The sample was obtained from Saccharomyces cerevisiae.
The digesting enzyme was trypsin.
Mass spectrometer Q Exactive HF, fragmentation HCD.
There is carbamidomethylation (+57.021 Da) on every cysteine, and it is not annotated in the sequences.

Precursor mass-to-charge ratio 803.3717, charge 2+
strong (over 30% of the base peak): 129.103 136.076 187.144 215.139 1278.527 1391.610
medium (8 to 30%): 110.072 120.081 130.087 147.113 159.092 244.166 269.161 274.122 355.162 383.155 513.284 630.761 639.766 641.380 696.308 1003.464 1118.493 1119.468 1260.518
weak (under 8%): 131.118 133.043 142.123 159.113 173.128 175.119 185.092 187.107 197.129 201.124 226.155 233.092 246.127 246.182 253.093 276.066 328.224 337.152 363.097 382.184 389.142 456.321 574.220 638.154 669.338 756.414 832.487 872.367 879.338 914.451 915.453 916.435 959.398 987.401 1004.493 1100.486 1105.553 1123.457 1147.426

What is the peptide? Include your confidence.
  TILCDSCDKPFHI (prob. 99%)

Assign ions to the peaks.
187.144 (a2) | 215.139 (b2) | 1278.527 (y10) | 1391.610 (y11) | 1118.493 (y9) | 513.284 (y4) | 110.072 (imm(H)) | 696.308 (y11^2) | 269.161 (y2) | 1003.464 (y8) | 639.766 (y10^2) | 641.380 (y5) | 120.081 (imm(F)) | 1260.518 (y10-18) | 274.122 (int(LC)) | 630.761 (y10-18^2) | 276.066 (int(CD)) | 328.224 (b3) | 916.435 (y7) | 133.043 (imm(C(cam))) | 363.097 (int(CDS)) | 1100.486 (y9-18) | 197.129 (b2-18) | 246.127 (int(LC-28)) | 226.155 (int(KP))

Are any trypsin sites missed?
No missed cleavages.

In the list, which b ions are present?
b2 and b3.

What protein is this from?
Histone demethylase JHD2 (JHD2, P47156), residues 250 to 262.